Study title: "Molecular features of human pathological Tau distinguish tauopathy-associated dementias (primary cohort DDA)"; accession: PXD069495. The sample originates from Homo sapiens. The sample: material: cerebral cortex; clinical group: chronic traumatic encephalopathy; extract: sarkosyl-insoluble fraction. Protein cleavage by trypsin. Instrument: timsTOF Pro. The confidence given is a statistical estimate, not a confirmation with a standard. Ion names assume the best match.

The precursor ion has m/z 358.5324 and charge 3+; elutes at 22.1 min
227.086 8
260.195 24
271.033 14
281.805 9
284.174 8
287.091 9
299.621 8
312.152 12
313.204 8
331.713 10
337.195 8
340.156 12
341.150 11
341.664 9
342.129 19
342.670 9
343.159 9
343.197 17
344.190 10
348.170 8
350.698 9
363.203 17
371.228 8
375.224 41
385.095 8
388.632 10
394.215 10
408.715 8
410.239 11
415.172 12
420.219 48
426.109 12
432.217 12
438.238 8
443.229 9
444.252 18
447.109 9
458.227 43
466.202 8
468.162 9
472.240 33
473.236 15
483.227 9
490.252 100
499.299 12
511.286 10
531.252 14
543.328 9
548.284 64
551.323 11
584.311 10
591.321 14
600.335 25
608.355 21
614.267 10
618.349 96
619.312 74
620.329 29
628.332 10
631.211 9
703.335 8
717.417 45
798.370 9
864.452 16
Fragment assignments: 260.195 y2 | 375.224 y3 | 490.252 y4 | 618.349 y5 | 717.417 y6 | 472.240 y4-H2O | 600.335 y5-H2O | 350.698 y6-NH3²⁺ | 340.156 b3-NH3 | 438.238 b4-H2O | 343.197 int VKD | 458.227 int VKDD
Peptide call: QDLVKDDIK, 0.99
Mods: none; Monoisotopic mass: 1072.5764 Da; Precursor error: -1.0 ppm; Share of listed intensity explained: 38%; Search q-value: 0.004; Organism: Homo sapiens; Stretches of unproven order: Q1-L3, I8-K9